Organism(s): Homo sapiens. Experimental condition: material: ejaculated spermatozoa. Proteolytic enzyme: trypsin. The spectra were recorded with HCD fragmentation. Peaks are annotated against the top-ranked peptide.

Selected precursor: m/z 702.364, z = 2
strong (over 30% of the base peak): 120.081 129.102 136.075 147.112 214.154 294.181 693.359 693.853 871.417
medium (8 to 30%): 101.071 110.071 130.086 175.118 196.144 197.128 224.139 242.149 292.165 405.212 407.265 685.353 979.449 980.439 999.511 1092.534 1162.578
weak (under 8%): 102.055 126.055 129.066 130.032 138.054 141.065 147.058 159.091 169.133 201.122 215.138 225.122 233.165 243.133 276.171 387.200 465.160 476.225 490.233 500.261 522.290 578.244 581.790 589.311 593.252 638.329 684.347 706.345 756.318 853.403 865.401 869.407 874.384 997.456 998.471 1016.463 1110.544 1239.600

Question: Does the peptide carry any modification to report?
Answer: No.

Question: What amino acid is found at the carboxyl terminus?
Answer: The residue is lysine (K).

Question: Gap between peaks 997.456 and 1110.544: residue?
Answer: gap=113.088; residue=leucine or isoleucine (L/I); residue mass=113.084

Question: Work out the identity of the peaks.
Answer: 101.071 (a1), 102.055 (imm(E)), 120.081 (imm(F)), 129.102 (y1-H2O), 130.086 (y1-NH3), 136.075 (imm(Y)), 147.112 (y1), 214.154 (a2), 224.139 (b2-H2O), 225.122 (b2-NH3), 242.149 (b2), 276.171 (y2-H2O), 292.165 (int(YK)), 294.181 (y2), 387.200 (b3-H2O), 405.212 (b3), 407.265 (y3), 465.160 (int(GEYD)), 490.233 (b8-H2O(2+)), 500.261 (y8(2+)), 522.290 (y4), 581.790 (y9(2+)), 638.329 (y10(2+)), 685.353 (y5), 693.359 (p-H2O(2+)), 693.853 (p-NH3(2+)), 853.403 (y7-H2O), 865.401 (b7-NH3), 871.417 (y7), 979.449 (b8-H2O), 980.439 (b8-NH3), 997.456 (b8), 999.511 (y8), 1092.534 (b9-H2O), 1110.544 (b9), 1162.578 (y9), 1239.600 (b10-H2O)

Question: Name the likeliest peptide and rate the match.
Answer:
1) QLYKGEYDIFK, 0.99

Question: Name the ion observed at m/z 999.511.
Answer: The ion observed at m/z 999.511 is y8. It represents the last 8 residues (KGEYDIFK), charge 1+.